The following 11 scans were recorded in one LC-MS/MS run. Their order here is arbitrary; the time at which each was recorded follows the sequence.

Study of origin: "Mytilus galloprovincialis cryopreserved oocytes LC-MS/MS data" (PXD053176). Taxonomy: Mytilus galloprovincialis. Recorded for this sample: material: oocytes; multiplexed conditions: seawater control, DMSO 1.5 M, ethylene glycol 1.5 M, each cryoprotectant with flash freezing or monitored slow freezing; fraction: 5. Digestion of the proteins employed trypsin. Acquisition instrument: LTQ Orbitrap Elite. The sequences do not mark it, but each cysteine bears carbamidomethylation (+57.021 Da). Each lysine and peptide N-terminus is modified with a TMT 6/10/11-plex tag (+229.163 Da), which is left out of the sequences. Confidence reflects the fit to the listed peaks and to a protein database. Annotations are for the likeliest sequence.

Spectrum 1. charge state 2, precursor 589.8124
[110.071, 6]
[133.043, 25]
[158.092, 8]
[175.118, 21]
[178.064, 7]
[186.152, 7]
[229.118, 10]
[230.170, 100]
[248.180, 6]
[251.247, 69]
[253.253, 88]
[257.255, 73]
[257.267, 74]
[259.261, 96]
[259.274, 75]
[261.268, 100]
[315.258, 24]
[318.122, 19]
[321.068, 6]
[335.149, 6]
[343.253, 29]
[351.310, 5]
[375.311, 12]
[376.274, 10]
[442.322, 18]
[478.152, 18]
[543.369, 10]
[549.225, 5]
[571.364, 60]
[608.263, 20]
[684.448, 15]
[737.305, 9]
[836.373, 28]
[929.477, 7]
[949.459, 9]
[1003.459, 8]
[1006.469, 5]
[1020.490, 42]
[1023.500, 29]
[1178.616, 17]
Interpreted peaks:
y1 +R: 175.118
y2 +C: 335.149
y4 +LC: 608.263
y5 +E: 737.305
y6 +V: 836.373
b1 +I: 343.253
b2 +V: 442.322
b3 +E: 571.364
b4 +L: 684.448
y1-NH3: 158.092
y2-NH3: 318.122
y3-NH3: 478.152
a1: 315.258
a3: 543.369
precursor: 1178.616
immonium C(cam): 133.043
tag ion: 230.170
Proposed peptide: IVELCCR [confident]
Recorded at 97.7 min

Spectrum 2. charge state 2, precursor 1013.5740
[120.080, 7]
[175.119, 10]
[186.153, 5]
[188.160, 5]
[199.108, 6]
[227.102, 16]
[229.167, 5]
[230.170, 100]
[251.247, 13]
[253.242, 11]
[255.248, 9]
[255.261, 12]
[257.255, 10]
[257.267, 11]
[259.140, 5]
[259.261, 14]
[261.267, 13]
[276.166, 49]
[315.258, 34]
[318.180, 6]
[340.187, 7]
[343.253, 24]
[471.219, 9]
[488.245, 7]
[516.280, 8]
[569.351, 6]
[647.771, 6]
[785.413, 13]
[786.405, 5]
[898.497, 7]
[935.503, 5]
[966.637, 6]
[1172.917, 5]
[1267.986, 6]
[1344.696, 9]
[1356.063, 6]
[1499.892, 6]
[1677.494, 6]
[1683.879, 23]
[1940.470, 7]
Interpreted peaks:
y1 +R: 175.119
y2 +T: 276.166
y4 +PD: 488.245
y7 +PSL: 785.413
y8 +I: 898.497
y15: 1683.879
b1 +I: 343.253
b3 +PE: 569.351
y2-NH3: 259.140
y4-NH3: 471.219
a1: 315.258
internal IGF: 318.180
internal PEI: 340.187
immonium F: 120.080
tag ion: 230.170
Proposed peptide: IPEIGFLEIPSLPDTR [confident]
Recorded at 196.2 min

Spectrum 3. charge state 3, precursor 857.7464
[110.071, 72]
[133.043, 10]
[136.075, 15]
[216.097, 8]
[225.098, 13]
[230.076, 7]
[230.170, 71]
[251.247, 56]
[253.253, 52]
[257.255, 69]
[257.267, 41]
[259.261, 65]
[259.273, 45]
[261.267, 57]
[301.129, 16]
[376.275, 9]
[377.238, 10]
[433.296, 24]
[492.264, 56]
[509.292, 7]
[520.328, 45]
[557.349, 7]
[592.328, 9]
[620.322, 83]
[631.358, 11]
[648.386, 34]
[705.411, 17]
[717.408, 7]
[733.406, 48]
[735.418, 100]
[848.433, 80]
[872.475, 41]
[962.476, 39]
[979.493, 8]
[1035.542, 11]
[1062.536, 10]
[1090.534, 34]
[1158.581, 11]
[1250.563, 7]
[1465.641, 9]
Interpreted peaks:
y1 +K: 376.275
y2 +G: 433.296
y3 +S: 520.328
y4 +Q: 648.386
y5 +S: 735.418
y6 +H: 872.475
y7 +Y: 1035.542
b1 +F: 377.238
b2 +D: 492.264
b3 +Q: 620.322
b4 +I: 733.406
b5 +D: 848.433
b6 +N: 962.476
b7 +Q: 1090.534
b8 +C: 1250.563
b10 +TN: 1465.641
y4-NH3: 631.358
y5-H2O: 717.408
a3: 592.328
a4: 705.411
a7: 1062.536
internal TN: 216.097
internal HS: 225.098
internal DN: 230.076
internal YH: 301.129
immonium H: 110.071
immonium C(cam): 133.043
immonium Y: 136.075
tag ion: 230.170
Proposed peptide: FDQIDNQCTNAYHSQSGK [confident]
Recorded at 93.0 min

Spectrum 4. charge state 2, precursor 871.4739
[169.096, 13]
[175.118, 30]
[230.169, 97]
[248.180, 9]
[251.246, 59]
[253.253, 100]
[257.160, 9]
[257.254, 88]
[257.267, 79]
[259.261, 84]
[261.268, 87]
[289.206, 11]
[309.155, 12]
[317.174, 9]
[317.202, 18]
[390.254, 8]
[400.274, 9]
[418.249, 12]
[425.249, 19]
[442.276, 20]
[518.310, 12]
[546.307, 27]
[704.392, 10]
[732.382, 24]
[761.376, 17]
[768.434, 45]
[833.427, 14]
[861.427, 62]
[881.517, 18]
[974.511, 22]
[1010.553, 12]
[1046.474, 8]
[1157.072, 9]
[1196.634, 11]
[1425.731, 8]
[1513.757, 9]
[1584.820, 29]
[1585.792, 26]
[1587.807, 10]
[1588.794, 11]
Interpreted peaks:
y1 +R: 175.118
y4 +PAV: 442.276
y7 +PTQ: 768.434
y8 +I: 881.517
y9 +E: 1010.553
y10 +W: 1196.634
y12 +TQ: 1425.731
b1 +S: 317.202
b2 +T: 418.249
b3 +Q: 546.307
b4 +W: 732.382
b5 +E: 861.427
b6 +I: 974.511
y2-NH3: 257.160
y4-NH3: 425.249
a1: 289.206
a2: 390.254
a3: 518.310
a4: 704.392
a5: 833.427
tag ion: 230.169
Proposed peptide: STQWEIPTQPAVR [confident]
Recorded at 115.9 min

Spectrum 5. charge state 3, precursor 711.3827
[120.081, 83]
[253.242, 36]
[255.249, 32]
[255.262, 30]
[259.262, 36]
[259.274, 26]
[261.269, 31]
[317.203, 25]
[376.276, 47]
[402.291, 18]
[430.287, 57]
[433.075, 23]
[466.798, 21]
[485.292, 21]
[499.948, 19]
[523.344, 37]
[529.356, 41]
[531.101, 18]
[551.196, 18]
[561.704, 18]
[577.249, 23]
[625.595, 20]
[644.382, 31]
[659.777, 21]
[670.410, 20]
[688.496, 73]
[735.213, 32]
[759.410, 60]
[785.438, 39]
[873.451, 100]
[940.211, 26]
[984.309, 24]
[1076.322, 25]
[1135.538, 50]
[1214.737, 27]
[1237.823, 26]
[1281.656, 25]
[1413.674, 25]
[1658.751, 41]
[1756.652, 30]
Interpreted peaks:
y1 +K: 376.276
y2 +F: 523.344
y3 +F: 670.410
y4 +D: 785.438
b1 +S: 317.203
b2 +L: 430.287
b3 +V: 529.356
b4 +D: 644.382
b5 +D: 759.410
b6 +N: 873.451
b8 +FD: 1135.538
a2: 402.291
immonium F: 120.081
Proposed peptide: SLVDDNFDVLDFFK [confident]
Recorded at 213.1 min

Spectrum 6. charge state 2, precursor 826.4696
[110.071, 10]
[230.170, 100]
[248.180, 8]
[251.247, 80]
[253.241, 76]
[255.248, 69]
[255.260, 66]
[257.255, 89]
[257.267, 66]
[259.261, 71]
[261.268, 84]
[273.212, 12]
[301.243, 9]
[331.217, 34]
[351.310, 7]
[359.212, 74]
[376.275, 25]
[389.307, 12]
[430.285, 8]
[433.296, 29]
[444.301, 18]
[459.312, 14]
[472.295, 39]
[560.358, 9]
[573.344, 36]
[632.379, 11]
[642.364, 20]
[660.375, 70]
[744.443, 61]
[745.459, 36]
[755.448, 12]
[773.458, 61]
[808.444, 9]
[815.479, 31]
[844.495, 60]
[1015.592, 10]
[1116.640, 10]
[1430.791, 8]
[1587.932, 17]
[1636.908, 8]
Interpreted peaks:
y1 +K: 376.275
y5: 808.444
b1 +E: 359.212
b2 +I: 472.295
b3 +T: 573.344
b4 +S: 660.375
b5 +L: 773.458
b6 +A: 844.495
y2-CH4SO: 459.312
y3-CH4SO: 560.358
y5-CH4SO: 744.443
y6-CH4SO: 815.479
y8-CH4SO: 1015.592
y9-CH4SO: 1116.640
b4-H2O: 642.364
b5-H2O: 755.448
a1: 331.217
a2: 444.301
a4: 632.379
a5: 745.459
tag ion: 230.170
Proposed peptide: EITSLAPSTM[Oxidation]K [confident]
Recorded at 104.5 min

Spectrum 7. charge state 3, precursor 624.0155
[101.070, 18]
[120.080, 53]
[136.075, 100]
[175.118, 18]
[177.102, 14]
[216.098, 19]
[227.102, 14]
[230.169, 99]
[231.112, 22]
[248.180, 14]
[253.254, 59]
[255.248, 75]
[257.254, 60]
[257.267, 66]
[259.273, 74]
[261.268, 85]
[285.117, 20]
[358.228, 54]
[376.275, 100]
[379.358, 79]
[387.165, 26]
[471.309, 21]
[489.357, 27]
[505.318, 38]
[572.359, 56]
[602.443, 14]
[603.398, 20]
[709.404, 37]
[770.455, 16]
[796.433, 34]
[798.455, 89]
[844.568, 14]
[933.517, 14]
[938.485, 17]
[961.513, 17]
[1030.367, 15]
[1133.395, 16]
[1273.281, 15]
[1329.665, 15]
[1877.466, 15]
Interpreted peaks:
y1 +K: 376.275
y2 +E: 505.318
y4 +GF: 709.404
y5 +S: 796.433
b1 +Q: 358.228
b2 +I: 471.309
b3 +T: 572.359
b5 +PE: 798.455
b6 +Y: 961.513
a5: 770.455
a6: 933.517
immonium Q: 101.070
immonium F: 120.080
immonium Y: 136.075
tag ion: 230.169
Proposed peptide: QITPEYISGFEK [confident]
Recorded at 135.1 min

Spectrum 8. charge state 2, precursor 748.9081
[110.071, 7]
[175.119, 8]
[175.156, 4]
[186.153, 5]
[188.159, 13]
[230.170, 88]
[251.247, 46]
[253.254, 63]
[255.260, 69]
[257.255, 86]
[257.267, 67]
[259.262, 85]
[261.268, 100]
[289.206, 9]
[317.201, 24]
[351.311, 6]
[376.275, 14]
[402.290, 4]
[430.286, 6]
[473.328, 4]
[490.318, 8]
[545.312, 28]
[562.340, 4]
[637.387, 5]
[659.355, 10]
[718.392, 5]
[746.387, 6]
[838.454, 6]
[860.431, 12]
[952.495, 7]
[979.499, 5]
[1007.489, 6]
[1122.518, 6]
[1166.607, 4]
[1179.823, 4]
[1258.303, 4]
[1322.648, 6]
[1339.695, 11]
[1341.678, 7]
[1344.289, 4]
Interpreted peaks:
y1 +K: 376.275
y2 +N: 490.318
y3 +F: 637.387
y5 +SN: 838.454
y6 +N: 952.495
b1 +S: 317.201
b2 +L: 430.286
b3 +D: 545.312
b4 +N: 659.355
b5 +S: 746.387
b6 +N: 860.431
b7 +F: 1007.489
a1: 289.206
a2: 402.290
a5: 718.392
a7: 979.499
tag ion: 230.170
Proposed peptide: SLDNSNFNK [confident]
Recorded at 91.6 min

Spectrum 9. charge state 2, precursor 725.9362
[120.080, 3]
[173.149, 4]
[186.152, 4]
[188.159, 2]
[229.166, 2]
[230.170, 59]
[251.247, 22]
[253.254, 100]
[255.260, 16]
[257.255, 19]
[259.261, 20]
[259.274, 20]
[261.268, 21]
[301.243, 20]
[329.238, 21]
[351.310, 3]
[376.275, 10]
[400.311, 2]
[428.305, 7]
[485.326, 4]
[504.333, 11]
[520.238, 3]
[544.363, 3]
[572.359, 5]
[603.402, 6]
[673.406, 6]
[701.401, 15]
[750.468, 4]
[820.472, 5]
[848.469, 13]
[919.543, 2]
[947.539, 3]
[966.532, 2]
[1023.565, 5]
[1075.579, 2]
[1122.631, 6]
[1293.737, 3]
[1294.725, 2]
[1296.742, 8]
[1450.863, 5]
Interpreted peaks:
y1 +K: 376.275
y2 +Q: 504.333
y3 +V: 603.402
y4 +F: 750.468
y7 +GSE: 1023.565
y8 +V: 1122.631
b1 +V: 329.238
b2 +V: 428.305
b3 +G: 485.326
b4 +S: 572.359
b5 +E: 701.401
b6 +F: 848.469
b7 +V: 947.539
a1: 301.243
a2: 400.311
a4: 544.363
a5: 673.406
a6: 820.472
a7: 919.543
precursor: 1450.863
immonium F: 120.080
tag ion: 230.170
Proposed peptide: VVGSEFVQK [confident]
Recorded at 109.9 min

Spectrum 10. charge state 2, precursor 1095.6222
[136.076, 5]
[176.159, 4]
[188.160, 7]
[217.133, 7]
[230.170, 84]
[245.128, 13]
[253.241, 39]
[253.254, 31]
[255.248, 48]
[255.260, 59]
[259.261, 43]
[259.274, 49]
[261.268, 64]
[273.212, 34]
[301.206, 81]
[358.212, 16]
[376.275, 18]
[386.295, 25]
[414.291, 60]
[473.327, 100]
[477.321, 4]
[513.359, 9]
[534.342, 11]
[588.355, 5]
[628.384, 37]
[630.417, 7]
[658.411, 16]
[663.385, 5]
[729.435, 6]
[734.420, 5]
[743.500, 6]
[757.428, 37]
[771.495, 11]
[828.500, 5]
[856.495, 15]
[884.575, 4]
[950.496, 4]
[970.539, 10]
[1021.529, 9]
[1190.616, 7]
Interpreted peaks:
y1 +K: 376.275
y2 +T: 477.321
y3 +G: 534.342
y4 +E: 663.385
y5 +A: 734.420
y7 +SE: 950.496
y8 +A: 1021.529
b1 +A: 301.206
b2 +L: 414.291
b4 +PF: 658.411
b5 +L: 771.495
b6 +I: 884.575
a1: 273.212
a2: 386.295
a4: 630.417
a5: 743.500
internal LPF: 358.212
tag ion: 230.170
Proposed peptide: ALPFLIEGVASEAEGTK [confident]
Recorded at 182.0 min

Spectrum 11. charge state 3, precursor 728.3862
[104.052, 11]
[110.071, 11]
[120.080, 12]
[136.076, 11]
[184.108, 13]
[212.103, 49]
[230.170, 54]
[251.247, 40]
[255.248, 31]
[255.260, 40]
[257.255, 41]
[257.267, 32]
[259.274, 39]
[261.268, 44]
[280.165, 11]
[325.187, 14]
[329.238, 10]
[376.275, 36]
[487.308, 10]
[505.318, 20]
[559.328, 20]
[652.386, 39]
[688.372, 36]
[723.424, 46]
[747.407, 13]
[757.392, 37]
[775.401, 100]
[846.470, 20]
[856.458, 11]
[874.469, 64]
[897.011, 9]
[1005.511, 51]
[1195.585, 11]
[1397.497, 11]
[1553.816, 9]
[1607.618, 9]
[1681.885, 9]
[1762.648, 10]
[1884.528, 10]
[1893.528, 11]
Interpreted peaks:
y1 +K: 376.275
y2 +E: 505.318
y3 +F: 652.386
y4 +A: 723.424
b1 +V: 329.238
b3 +TE: 559.328
b4 +E: 688.372
b5 +S: 775.401
b6 +V: 874.469
b7 +M: 1005.511
y2-H2O: 487.308
b5-H2O: 757.392
b6-H2O: 856.458
a5: 747.407
internal PN-CO: 184.108
internal PN: 212.103
internal PNL: 325.187
immonium M: 104.052
immonium F: 120.080
tag ion: 230.170
Proposed peptide: VTEESVMMPNLAFEK [confident]
Recorded at 155.7 min